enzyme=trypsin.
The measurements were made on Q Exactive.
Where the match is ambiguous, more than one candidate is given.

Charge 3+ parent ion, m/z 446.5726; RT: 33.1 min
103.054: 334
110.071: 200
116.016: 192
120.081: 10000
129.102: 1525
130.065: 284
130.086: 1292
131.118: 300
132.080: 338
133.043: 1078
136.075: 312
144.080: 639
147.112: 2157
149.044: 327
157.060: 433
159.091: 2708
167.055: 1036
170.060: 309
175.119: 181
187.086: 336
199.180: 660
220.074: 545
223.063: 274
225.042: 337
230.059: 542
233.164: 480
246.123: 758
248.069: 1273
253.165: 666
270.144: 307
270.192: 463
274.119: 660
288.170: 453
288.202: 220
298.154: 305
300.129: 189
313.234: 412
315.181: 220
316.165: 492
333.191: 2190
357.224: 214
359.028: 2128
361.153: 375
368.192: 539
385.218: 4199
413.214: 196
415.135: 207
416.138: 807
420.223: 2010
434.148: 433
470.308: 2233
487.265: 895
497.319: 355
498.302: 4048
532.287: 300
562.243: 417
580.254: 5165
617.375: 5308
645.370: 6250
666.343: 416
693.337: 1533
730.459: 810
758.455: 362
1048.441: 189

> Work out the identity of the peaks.
- 120.081: imm F
- 129.102: y1-H2O
- 130.086: y1-NH3
- 133.043: imm C(cam)
- 147.112: y1
- 159.091: imm W
- 220.074: int(C[+57.0215]S-CO)
- 230.059: int(C[+57.0215]S-H2O)
- 248.069: int(C[+57.0215]S)
- 253.165: b2-NH3
- 270.192: b2
- 274.119: int(IC[+57.0215])
- 315.181: y2-H2O
- 316.165: y2-NH3
- 333.191: y2
- 357.224: a3
- 361.153: int(IC[+57.0215]S)
- 368.192: b3-NH3
- 385.218: b3
- 416.138: int(C[+57.0215]SW-H2O)
- 420.223: y3
- 434.148: int(C[+57.0215]SW)
- 470.308: a4
- 498.302: b4
- 532.287: int(RDLF)
- 562.243: y4-H2O
- 580.254: y4
- 617.375: a5
- 645.370: b5
- 693.337: y5
- 730.459: a6
- 758.455: b6

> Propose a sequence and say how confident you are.
1) IRDLFIC[+57.0215]SWK, 99%